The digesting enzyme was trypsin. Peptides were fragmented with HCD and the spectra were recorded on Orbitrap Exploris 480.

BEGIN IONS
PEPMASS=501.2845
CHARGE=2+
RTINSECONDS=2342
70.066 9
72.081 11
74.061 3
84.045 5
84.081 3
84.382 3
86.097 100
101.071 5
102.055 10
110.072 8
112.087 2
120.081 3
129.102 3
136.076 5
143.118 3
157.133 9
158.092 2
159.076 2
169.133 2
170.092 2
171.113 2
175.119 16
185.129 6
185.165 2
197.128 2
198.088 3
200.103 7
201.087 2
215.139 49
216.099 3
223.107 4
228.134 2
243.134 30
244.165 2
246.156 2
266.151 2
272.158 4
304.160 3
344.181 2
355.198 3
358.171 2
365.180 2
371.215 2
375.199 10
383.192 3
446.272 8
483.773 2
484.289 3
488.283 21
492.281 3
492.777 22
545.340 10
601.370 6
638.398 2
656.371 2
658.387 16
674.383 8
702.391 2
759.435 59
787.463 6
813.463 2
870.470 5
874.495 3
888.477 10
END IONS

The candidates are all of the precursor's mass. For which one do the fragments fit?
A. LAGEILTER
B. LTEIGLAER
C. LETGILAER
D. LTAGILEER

Answer: C
Matched b and y fragment ions: 4 for A, 8 for B, 10 for C and 4 for D.

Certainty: 99%
Peaks accounted for: {"74.061": "imm. T", "84.045": "imm. E-H2O", "86.097": "imm. L/I", "102.055": "imm. E", "112.087": "imm. R-NH3", "143.118": "GI-CO internal", "157.133": "LA-CO internal", "158.092": "y1-NH3+", "159.076": "TG internal", "171.113": "GI internal", "175.119": "y1+", "185.129": "LA internal", "201.087": "AE internal", "215.139": "a2+", "243.134": "b2+", "272.158": "TGI internal", "304.160": "y2+", "344.181": "b3+", "358.171": "y3-NH3+", "371.215": "y7-H2O++", "375.199": "y3+", "383.192": "b4-H2O+", "488.283": "y4+", "492.281": "precursor-H2O++", "601.370": "y5+", "658.387": "y6+", "759.435": "y7+", "870.470": "y8-H2O+", "888.477": "y8+"}